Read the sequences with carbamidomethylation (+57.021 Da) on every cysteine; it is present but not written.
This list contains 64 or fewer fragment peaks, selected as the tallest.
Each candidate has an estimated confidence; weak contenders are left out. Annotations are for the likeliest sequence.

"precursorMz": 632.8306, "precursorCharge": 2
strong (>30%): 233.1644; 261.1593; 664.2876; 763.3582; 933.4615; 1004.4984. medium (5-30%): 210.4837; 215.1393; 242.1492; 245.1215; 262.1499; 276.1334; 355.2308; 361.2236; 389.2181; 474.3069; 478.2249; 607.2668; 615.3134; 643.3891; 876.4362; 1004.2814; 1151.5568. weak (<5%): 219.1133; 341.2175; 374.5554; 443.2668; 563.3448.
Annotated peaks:
FA internal: 219.1133
a2: 233.1644
AGL internal: 242.1492
y2-NH3: 245.1215
b2: 261.1593
y2: 262.1499
FAG internal: 276.1334
AGLV internal: 341.2175
a4: 361.2236
b4: 389.2181
y4: 478.2249
y5: 607.2668
y6: 664.2876
y7: 763.3582
y8: 876.4362
y9: 933.4615
y10: 1004.4984
y11: 1151.5568
Hits: {"LFAGLVGESESR": "very strong, 99%"}
Theoretical neutral mass: 1263.6459 Da | Backbone bonds with an ion: 9 of 11 | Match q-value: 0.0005 | Source protein: Uncharacterized AAA domain-containing protein ycf46 (L3556_09575, A0ABT6F027) | Neutral mass: 1263.647 Da

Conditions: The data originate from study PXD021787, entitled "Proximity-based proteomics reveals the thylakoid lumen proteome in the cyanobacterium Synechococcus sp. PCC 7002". Species listed for the study: Synechococcus sp. and Picosynechococcus sp. PCC 7002. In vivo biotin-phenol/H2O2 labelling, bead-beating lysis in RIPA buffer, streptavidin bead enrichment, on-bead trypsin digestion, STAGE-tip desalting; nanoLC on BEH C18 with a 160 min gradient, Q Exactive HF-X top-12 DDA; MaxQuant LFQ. The proteins were cleaved with trypsin. The mass spectrometer was Q Exactive HF-X. Note that fragments of known charge are reported as if singly charged.